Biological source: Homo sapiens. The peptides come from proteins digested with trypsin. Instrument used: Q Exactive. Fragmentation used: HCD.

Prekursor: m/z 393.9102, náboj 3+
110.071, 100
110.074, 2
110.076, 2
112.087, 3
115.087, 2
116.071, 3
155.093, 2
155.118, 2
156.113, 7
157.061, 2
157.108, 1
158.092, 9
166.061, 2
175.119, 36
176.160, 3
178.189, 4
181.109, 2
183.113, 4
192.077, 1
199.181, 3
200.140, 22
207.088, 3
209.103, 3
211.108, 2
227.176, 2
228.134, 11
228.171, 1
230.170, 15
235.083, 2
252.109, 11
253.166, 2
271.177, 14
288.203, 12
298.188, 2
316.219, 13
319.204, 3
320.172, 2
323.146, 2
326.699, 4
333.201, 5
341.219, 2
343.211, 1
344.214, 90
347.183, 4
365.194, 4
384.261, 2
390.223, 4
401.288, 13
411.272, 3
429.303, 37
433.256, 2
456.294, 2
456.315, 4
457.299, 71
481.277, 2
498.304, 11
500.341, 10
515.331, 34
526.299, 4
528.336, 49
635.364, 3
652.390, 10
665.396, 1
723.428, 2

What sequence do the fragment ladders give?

Neutral precursor mass: 1178.709 Da, from m/z 393.9102 at charge 3+.

From the C-terminus, the y series, with water plus one proton (19.018) as its origin:
y1 175.119: +156.101 = R
y2 288.203: +113.084 = L/I
y3 401.288: +113.085 = L/I
y4 515.331: +114.043 = N
y5 652.390: +137.059 = H
y6 723.428: +71.038 = A
From the last y ion to the whole peptide (MH+): 456.29 = a gap that could be A + R, or L/I + N, or Q + V, after taking off the terminal +229.16

The b series is read from the N-terminus and starts from a proton (1.007):
b1 344.214: +343.207 = N with the terminal +229.16
b2 457.299: +113.085 = L/I
b3 528.336: +71.037 = A
b4 665.396: +137.060 = H

This spectrum was matched to [TMT6plex]-NLAHNILR, which has a computed mass of 1178.709 Da. Telling L from I takes more than these masses.

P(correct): 99%
Matched peaks:
mz,ion
175.119,y1
288.203,y2
401.288,y3
515.331,y4
652.390,y5
326.699,y5(2+)
723.428,y6
344.214,b1
457.299,b2
528.336,b3
665.396,b4
333.201,b4(2+)
390.223,b5(2+)
157.108,y1-18
158.092,y1-17
271.177,y2-17
384.261,y3-17
498.304,y4-17
635.364,y5-17
316.219,a1
429.303,a2
500.341,a3
181.109,int. AH-28
199.181,int. IL-28
200.140,int. NI-28
209.103,int. AH
227.176,int. IL
228.134,int. NI
252.109,int. HN
323.146,int. AHN
341.219,int. NIL
365.194,int. HNI
110.071,immonium H
112.087,immonium R-17
230.170,cleaved tag